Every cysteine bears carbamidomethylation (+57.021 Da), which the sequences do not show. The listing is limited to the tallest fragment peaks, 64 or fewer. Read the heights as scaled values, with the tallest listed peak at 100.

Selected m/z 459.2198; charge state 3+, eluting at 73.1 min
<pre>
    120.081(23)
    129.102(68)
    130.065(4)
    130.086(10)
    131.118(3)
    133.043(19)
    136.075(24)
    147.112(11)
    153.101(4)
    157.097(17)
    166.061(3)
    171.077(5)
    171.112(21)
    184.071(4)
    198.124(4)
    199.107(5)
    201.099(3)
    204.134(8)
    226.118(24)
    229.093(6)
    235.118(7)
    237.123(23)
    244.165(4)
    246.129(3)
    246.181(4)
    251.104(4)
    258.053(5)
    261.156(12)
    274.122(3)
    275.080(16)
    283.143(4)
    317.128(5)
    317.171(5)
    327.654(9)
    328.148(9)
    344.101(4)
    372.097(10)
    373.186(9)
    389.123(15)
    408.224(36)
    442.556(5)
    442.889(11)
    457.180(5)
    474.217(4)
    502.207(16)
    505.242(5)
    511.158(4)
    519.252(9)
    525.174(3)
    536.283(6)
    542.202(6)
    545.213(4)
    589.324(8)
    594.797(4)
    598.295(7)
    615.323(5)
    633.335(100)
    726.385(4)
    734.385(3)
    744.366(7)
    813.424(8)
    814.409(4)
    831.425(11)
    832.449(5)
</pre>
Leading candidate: [Carbamyl]-LCNNPTPQFGGK (strong)
Calculated monoisotopic mass: 1374.6350 Da
Share of listed intensity explained: 65%
Bonds covered: 10 of 11
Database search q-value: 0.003
Protein match: Thrombospondin-1 (THBS1, P07996)
Marked peaks:
<pre>
    120.081(23) = immonium F
    129.102(68) = a1
    130.065(4) = ?
    130.086(10) = y1-NH3
    131.118(3) = ?
    133.043(19) = immonium C(cam)
    136.075(24) = ?
    147.112(11) = y1
    153.101(4) = ?
    157.097(17) = b1
    166.061(3) = ?
    171.077(5) = ?
    171.112(21) = int. PT-CO
    184.071(4) = ?
    198.124(4) = int. PQ-CO
    199.107(5) = int. PT
    201.099(3) = int. NN-CO
    204.134(8) = y2
    226.118(24) = int. PQ
    229.093(6) = int. NN
    235.118(7) = ?
    237.123(23) = ?
    244.165(4) = ?
    246.129(3) = ?
    246.181(4) = ?
    251.104(4) = ?
    258.053(5) = ?
    261.156(12) = y3
    274.122(3) = ?
    275.080(16) = int. CN
    283.143(4) = ?
    317.128(5) = b2
    317.171(5) = y6++
    327.654(9) = ?
    328.148(9) = ?
    344.101(4) = ?
    372.097(10) = ?
    373.186(9) = int. PQF
    389.123(15) = int. CNN
    408.224(36) = y4
    442.556(5) = ?
    442.889(11) = ?
    457.180(5) = ?
    474.217(4) = ?
    502.207(16) = ?
    505.242(5) = ?
    511.158(4) = ?
    519.252(9) = y5-NH3
    525.174(3) = ?
    536.283(6) = y5
    542.202(6) = ?
    545.213(4) = b4
    589.324(8) = ?
    594.797(4) = ?
    598.295(7) = ?
    615.323(5) = ?
    633.335(100) = y6
    726.385(4) = ?
    734.385(3) = y7
    744.366(7) = ?
    813.424(8) = y8-H2O
    814.409(4) = y8-NH3
    831.425(11) = ?
    832.449(5) = ?
</pre>

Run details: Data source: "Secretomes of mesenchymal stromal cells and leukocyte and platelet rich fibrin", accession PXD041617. This one is from Homo sapiens. Experimental condition: material: L-PRF conditioned medium; extract: conditioned medium, 3 kDa ultrafiltration. Cleaved with trypsin. Mass spectrometer LTQ Orbitrap Elite, fragmentation HCD.